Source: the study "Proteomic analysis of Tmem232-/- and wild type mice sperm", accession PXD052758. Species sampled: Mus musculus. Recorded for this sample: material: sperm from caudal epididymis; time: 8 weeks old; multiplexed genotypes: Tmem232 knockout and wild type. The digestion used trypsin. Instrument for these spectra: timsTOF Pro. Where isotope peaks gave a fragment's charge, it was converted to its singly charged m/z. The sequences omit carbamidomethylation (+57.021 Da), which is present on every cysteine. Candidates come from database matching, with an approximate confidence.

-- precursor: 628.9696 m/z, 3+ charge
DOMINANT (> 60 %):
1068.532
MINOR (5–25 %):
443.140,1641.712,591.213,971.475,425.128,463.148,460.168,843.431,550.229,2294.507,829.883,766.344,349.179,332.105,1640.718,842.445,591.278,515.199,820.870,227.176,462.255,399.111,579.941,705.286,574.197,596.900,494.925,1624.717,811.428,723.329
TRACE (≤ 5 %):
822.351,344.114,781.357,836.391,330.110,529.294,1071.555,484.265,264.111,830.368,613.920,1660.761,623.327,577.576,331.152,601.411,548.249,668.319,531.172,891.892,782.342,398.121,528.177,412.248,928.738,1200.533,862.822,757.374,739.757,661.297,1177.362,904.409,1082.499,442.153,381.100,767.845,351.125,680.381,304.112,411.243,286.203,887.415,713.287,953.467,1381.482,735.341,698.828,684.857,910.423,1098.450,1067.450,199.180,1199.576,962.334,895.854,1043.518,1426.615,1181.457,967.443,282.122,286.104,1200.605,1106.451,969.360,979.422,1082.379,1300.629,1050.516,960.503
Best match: LIQDDTMPESGHVLDSK - good
Mods: none | Chemical formula: C79H129N21O30S | Calculated monoisotopic mass: 1883.8935 Da | Mass error: -3.5 ppm | Share of listed intensity explained: 39% | Order taken from the database: Q3-D5, S10-V13, L14-K17
Fragment ions: y(4) at 462.255, y(8) at 842.445, y(9) at 971.475, y(10) at 1068.532, y(11) at 1199.576, y(12) at 1300.629, y(15)++ at 829.883, b(2) at 227.176, y(6)-H2O at 680.381, y(9)-H2O at 953.467, y(10)-H2O at 1050.516, y(11)-H2O++ at 591.278, y(15)-H2O at 1640.718, y(15)-NH3 at 1641.712, y(15)-H2O++ at 820.870, b(6)-H2O at 668.319, a(2) at 199.180, int. SGH-H2O at 264.111, int. SGH at 282.122, int. QDDT at 460.168, int. DDTM at 463.148